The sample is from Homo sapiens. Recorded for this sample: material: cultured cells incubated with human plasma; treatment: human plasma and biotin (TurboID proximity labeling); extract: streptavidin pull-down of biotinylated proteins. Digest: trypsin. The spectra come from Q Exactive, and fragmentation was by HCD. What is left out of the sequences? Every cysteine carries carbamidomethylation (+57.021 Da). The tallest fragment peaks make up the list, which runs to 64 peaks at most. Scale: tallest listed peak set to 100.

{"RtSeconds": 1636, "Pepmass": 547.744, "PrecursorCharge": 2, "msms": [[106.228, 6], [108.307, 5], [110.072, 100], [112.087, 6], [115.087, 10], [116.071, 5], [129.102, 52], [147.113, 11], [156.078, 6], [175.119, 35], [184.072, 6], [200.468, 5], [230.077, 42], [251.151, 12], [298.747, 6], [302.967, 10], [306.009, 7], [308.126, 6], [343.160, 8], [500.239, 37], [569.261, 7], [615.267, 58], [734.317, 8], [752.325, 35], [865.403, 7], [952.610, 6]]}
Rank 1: NDLHN[+0.9840]GMHR [confident]
Modifications: deamidation on N5 | Chemical formula: C43H67N17O15S | Intensity explained: 68% | Bonds covered: 5 of 8 | Precursor neutral mass: 1093.473 Da | Order not shown by the fragments: N1-D2, G6-H8
Peaks accounted for: 110.07: imm. H, 615.27: y5, 230.08: b2, 500.24: y4, 175.12: y1, 752.33: y6, 251.15: internal LH, 343.16: b3, 865.40: y7, 112.09: imm. R-NH3